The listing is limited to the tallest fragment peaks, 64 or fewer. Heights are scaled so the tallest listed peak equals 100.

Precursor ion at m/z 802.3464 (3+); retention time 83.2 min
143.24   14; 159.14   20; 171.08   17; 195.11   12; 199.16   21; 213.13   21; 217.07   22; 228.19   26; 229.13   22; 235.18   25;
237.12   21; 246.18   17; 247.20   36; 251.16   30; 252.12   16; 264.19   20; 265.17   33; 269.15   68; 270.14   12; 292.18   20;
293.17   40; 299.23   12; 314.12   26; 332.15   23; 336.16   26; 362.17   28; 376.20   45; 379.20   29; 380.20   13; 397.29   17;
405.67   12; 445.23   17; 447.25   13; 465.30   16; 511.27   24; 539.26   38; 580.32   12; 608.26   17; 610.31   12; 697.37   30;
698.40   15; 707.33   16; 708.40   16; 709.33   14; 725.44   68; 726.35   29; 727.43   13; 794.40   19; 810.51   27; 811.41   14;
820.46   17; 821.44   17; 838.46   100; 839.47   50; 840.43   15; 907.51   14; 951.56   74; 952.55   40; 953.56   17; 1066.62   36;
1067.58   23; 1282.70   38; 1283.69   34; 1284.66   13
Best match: GNDDHWIIDTDYETYAVQYS
Match probability: 90%
Modifications: none; Formula: C107H145N25O39; Explained intensity: 45%; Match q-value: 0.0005; Cleavage: one end was not made by the enzyme
Labelled peaks: 159.14 imm. W, 269.15 y(2), 397.29 y(3), 511.27 a(5), 539.26 b(5), 697.37 a(6), 707.33 b(6)-H2O, 708.40 b(6)-NH3, 725.44 b(6), 726.35 b(6) 13C, 810.51 a(7), 820.46 b(7)-H2O, 821.44 b(7)-NH3, 838.46 b(7) or b(14)++, 951.56 b(8), 952.55 b(8) 13C, 1066.62 b(9), 1067.58 b(9) 13C, 1282.70 b(11), 1283.69 b(11) 13C

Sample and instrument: The protease here was trypsin. Peptide fragmentation: HCD. Fragment tolerance: 0.5 m/z.